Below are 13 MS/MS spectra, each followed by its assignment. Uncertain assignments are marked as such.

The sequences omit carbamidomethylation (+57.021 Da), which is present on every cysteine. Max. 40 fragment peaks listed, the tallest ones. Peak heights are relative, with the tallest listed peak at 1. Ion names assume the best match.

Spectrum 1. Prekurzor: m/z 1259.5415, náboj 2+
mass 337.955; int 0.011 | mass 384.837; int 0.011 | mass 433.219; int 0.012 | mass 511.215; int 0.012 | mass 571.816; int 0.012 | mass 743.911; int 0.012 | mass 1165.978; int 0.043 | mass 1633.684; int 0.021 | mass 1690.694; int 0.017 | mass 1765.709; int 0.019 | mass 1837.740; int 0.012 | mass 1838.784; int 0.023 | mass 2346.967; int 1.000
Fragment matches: y5 = 433.219, y23 = 1633.684, y24 = 1690.694, y25 = 1837.740, y30-NH3(2+) = 1165.978
Suggested sequence: GLPPSNDFGPGGGGGGMGGGGGSGGSGGGSGR - 60%
Measured neutral mass: 2517.068 Da

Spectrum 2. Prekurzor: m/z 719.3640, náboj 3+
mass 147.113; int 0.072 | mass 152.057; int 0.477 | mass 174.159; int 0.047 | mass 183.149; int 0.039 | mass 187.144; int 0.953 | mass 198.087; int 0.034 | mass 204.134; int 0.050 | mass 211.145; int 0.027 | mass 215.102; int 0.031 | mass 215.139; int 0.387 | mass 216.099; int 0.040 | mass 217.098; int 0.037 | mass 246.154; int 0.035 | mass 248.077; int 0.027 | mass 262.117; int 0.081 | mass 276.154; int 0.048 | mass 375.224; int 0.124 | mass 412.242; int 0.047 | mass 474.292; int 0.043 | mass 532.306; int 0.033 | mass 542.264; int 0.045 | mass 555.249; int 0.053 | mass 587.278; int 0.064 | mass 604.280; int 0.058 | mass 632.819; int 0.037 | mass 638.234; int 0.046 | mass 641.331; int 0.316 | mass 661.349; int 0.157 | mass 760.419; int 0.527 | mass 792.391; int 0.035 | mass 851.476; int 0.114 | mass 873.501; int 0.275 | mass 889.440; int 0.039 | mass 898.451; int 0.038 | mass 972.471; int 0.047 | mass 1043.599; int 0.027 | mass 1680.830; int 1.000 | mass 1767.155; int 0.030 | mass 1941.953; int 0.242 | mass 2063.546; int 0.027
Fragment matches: y1 = 147.113, y2 = 276.154, y3 = 375.224, y4 = 474.292, y8 = 873.501, y10 = 1043.599, y15(2+) = 792.391, y16 = 1680.830, y18 = 1941.953, b2 = 215.139, a2 = 187.144, int(FN) = 262.117, int(PGCDHA) = 638.234
Suggested sequence: TLFNPGCDHAGIATQVVVEK - 90%
Modified residues: only the fixed ones; Measured neutral mass: 2155.070 Da; Order not fixed by the main ion series: T1-L2, F3-N4, G6-A10, G11-I12, A13-V16

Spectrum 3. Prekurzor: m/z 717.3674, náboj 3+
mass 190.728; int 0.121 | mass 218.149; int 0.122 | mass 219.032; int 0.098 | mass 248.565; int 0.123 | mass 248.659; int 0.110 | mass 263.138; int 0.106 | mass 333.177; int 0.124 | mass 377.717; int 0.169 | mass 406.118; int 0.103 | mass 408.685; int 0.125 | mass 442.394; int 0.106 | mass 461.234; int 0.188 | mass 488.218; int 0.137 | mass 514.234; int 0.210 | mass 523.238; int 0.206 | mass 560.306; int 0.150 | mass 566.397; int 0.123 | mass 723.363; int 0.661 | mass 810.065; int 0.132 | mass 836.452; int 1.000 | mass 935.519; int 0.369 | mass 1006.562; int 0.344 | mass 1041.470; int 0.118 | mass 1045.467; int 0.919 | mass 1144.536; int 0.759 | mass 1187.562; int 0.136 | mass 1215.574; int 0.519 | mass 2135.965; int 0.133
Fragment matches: y2 = 218.149, y3 = 333.177, y4 = 461.234, y5 = 560.306, y6 = 723.363, y7 = 836.452, y8 = 935.519, y9 = 1006.562, b10 = 1045.467, b10(2+) = 523.238, b11 = 1144.536, b12 = 1215.574, b10-H2O(2+) = 514.234, int(YV) = 263.138
Suggested sequence: AGRPQFDDSAVAVIYVQDAK - 90%
Modified residues: none; Measured neutral mass: 2149.080 Da; Order not fixed by the main ion series: A1-A10, A19-K20

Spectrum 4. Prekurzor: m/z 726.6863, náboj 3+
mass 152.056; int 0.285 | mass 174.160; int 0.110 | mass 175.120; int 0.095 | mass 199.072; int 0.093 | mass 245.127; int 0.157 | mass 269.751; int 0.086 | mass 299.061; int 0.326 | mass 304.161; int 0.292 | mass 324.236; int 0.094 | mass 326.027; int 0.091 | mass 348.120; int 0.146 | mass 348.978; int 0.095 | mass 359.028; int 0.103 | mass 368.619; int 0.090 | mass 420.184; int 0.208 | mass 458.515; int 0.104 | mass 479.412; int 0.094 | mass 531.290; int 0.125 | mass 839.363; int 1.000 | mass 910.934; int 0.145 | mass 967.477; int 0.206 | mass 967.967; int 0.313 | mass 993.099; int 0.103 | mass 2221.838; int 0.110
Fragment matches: y1 = 175.120, y2 = 304.161, y7 = 839.363, y7(2+) = 420.184, y15(2+) = 910.934, y16(2+) = 967.477, b2 = 245.127
Suggested sequence: FPLSVRPFYTMPDAHDER - 90%
Modified residues: none; Measured neutral mass: 2177.037 Da; Order not fixed by the main ion series: F1-P2, S4-M11, P12-D16

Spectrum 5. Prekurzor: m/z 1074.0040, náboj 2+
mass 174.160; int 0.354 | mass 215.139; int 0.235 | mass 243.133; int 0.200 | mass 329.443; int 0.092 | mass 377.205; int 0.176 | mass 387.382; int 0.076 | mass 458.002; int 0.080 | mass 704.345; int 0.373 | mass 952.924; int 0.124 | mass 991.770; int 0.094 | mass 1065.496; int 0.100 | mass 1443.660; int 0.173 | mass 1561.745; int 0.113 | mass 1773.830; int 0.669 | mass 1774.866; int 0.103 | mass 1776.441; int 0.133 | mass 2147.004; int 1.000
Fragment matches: y3 = 377.205, y6 = 704.345, y12 = 1561.745, y14 = 1773.830, y15(2+) = 952.924, b2 = 243.133, b11 = 1443.660, a2 = 215.139, prec-NH3(2+) = 1065.496, prec = 2147.004
Suggested sequence: EIMPDLYFYRDPTETEK - 90%
Modified residues: none; Measured neutral mass: 2145.993 Da; Order not fixed by the main ion series: E1-I2, P4-D5, L6-D11, P12-E14, T15-K17

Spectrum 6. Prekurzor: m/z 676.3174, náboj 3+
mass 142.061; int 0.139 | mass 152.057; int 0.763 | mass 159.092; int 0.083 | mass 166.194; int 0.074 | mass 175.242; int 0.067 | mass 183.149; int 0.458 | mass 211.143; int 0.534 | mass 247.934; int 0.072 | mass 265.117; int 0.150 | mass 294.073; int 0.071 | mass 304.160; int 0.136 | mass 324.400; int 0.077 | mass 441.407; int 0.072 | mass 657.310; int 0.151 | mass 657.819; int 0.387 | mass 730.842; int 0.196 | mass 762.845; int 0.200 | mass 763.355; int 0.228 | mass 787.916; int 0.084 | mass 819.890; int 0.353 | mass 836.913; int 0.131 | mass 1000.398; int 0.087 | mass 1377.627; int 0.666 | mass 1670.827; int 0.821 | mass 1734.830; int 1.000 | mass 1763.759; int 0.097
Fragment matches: y2 = 304.160, y10 = 1377.627, y11(2+) = 762.845, y13 = 1734.830, y13-CH4SO = 1670.827, a2 = 265.117
Suggested sequence: YEPLFPYFAYM[+15.9949]REER - 90%
Modified residues: oxidation on M11; Measured neutral mass: 2025.930 Da; Order not fixed by the main ion series: Y1-E2, P3-L4, P6-E13, E14-R15

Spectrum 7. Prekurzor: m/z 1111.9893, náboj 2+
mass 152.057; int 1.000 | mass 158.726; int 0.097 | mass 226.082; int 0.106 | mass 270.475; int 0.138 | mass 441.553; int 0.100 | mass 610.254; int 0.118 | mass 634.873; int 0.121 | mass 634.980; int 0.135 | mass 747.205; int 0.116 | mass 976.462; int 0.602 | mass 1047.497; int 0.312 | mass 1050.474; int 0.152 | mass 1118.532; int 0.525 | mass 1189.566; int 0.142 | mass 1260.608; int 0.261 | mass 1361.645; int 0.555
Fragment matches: y9 = 976.462, y10 = 1047.497, y11 = 1118.532, y12 = 1189.566, y13 = 1260.608, y14 = 1361.645
Suggested sequence: METEQNETAAAAAAETQEAEK - 90%
Modified residues: none; Measured neutral mass: 2221.964 Da; Order not fixed by the main ion series: M1-E7, A13-K21

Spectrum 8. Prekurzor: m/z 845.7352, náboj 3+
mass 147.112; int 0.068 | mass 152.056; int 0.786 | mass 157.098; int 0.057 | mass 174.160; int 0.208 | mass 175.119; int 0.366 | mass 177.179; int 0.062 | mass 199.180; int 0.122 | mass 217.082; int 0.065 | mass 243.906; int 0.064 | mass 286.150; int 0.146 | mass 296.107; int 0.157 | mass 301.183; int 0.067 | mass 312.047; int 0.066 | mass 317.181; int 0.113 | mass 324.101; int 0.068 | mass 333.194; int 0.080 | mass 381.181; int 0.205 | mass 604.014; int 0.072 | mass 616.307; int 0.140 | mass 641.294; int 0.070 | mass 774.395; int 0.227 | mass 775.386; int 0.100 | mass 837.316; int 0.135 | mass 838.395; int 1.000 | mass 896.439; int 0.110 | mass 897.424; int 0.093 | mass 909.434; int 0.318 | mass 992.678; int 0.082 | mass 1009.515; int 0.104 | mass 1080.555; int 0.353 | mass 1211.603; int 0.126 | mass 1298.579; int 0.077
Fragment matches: y1 = 147.112, y3 = 381.181, y8 = 838.395, y9 = 909.434, b9 = 896.439, b10 = 1009.515, b11 = 1080.555, b12 = 1211.603, y3-CH4SO = 317.181, y8-CH4SO = 774.395, a2 = 199.180, int(SE) = 217.082
Suggested sequence: LISGEHMGALAMSEAQAGSDVVSM[+15.9949]K - 90%
Modified residues: oxidation on M24; Measured neutral mass: 2534.184 Da; Order not fixed by the main ion series: L1-A9, S13-Q16, G18-V22, S23-M24

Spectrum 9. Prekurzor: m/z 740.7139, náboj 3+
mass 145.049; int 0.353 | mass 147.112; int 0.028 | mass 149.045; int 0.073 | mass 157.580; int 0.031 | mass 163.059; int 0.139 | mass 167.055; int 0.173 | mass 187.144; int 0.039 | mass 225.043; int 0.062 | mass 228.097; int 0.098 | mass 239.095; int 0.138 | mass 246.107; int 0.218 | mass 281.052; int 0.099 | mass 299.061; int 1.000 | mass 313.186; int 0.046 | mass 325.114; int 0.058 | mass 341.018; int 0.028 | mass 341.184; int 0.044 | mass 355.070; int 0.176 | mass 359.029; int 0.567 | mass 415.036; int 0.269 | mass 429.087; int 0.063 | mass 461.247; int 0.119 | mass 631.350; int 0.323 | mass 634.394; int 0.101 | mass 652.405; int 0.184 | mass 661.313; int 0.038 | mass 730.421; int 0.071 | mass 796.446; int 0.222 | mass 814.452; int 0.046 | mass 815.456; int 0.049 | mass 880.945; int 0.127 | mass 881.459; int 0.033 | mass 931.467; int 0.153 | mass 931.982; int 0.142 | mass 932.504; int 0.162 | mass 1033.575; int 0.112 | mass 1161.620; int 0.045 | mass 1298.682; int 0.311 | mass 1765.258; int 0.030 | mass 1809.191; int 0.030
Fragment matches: y4 = 461.247, y6 = 631.350, y7 = 730.421, y9 = 932.504, y10 = 1033.575, y11 = 1161.620, y12 = 1298.682, y16(2+) = 880.945, y17(2+) = 931.467, b3 = 246.107, y8-NH3 = 814.452, b3-H2O = 228.097, b4-H2O = 341.184
Suggested sequence: SGTLTYEAVHQTTTVGLGQTR - 99%
Modified residues: none; Measured neutral mass: 2219.120 Da; Order not fixed by the main ion series: S1-T3, Y6-V9, G16-L17, G18-R21

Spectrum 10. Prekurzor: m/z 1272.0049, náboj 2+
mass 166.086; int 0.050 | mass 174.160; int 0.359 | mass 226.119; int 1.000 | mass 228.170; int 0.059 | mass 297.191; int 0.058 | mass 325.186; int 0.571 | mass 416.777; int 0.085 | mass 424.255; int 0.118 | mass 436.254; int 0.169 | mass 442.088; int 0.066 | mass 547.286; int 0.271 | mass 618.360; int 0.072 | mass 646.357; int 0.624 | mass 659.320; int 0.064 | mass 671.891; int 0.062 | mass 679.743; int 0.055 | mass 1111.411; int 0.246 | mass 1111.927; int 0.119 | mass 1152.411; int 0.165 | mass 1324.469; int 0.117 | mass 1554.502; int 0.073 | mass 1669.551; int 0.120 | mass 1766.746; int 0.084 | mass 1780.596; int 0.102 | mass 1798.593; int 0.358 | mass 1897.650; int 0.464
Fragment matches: y10 = 1152.411, y12 = 1324.469, y14 = 1554.502, y15 = 1669.551, y16 = 1798.593, y17 = 1897.650, y20(2+) = 1111.411, b5 = 547.286, b6 = 646.357, y16-H2O = 1780.596, a6 = 618.360, int(PQ) = 226.119, int(PQV) = 325.186, int(PQVV) = 424.255, int(PIPQ) = 436.254
Suggested sequence: [-17.0265]-QPIPQVVEDDDGDDDEEEDDTGK - 90%
Modified residues: cyclisation to pyroglutamate on the N-terminus; Measured neutral mass: 2541.995 Da; Order not fixed by the main ion series: Q1-I3, P4-Q5, G12-D13, D14-K23

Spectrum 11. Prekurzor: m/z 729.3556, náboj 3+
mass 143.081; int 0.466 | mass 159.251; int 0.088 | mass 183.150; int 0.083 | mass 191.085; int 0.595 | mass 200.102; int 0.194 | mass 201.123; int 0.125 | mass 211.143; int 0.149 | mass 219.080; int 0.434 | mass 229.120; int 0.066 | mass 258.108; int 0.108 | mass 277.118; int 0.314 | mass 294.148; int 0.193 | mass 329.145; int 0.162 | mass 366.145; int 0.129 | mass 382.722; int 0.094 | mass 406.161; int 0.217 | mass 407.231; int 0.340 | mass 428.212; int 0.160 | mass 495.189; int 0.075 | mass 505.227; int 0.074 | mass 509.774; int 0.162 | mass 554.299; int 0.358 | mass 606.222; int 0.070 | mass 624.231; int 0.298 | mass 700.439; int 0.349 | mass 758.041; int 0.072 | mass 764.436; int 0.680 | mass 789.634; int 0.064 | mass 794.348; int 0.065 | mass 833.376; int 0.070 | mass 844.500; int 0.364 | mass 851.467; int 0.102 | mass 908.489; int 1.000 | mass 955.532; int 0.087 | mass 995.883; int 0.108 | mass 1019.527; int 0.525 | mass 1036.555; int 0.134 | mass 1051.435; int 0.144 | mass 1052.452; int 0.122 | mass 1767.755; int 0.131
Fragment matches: y2 = 294.148, y3 = 407.231, y4 = 554.299, y6 = 764.436, y6(2+) = 382.722, y7 = 851.467, y8 = 908.489, y9 = 1036.555, b2 = 219.080, b3 = 366.145, b4 = 495.189, b5 = 624.231, b9 = 1051.435, y2-NH3 = 277.118, y6-CH4SO = 700.439, y9-NH3 = 1019.527, y9-H2O(2+) = 509.774, b5-H2O = 606.222, a2 = 191.085, int(PI-CO) = 183.150, int(AQ) = 200.102, int(EV-CO) = 201.123, int(PI) = 211.143, int(EV) = 229.120, int(QE) = 258.108, int(AQE) = 329.145, int(FEE) = 406.161, int(EVAQ) = 428.212, int(FEEV) = 505.227
Suggested sequence: SMFEEVAQEVQGSPIFLM[+15.9949]K - 99%
Modified residues: oxidation on M18; Measured neutral mass: 2185.045 Da; Order not fixed by the main ion series: S1-M2, V6-E9, P14-I15, M18-K19

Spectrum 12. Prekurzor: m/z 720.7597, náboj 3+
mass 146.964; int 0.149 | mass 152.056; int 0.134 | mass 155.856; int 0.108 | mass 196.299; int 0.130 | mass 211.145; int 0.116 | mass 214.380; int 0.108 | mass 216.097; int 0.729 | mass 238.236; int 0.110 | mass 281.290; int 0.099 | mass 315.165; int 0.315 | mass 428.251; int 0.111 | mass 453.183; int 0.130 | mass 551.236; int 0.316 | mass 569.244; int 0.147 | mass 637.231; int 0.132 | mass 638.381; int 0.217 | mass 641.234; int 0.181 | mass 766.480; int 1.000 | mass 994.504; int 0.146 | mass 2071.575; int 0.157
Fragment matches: y7 = 766.480, b2 = 216.097, b3 = 315.165, b4 = 428.251, b6 = 638.381, int(LP) = 211.145
Suggested sequence: TNVLPIITNSEVLPQPIAIK - 90%
Modified residues: none; Measured neutral mass: 2159.257 Da; Order not fixed by the main ion series: T1-N2, P5-I6, I7-L13, P14-K20

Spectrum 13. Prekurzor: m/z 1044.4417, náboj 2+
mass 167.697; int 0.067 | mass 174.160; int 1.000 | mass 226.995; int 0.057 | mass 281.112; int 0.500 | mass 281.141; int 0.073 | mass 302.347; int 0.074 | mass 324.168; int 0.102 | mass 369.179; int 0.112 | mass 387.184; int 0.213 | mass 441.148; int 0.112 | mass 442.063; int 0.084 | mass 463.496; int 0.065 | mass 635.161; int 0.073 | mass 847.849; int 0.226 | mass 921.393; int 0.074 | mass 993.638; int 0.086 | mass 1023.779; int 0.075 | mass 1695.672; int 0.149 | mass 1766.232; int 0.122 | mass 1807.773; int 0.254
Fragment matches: y2 = 281.112, b3 = 387.184, b15(2+) = 847.849, b16 = 1807.773, b3-H2O = 369.179
Suggested sequence: KEEPKEESDDDMGFGLFD - 60%
Measured neutral mass: 2086.869 Da

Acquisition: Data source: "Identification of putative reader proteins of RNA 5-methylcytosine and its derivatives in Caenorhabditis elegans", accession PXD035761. The sample material stems from Caenorhabditis elegans. The proteins underwent trypsin digestion. Instrument for these spectra: Q Exactive. Peaks come from MaxQuant's processed lists, in which most multiply charged fragments are given as 1+.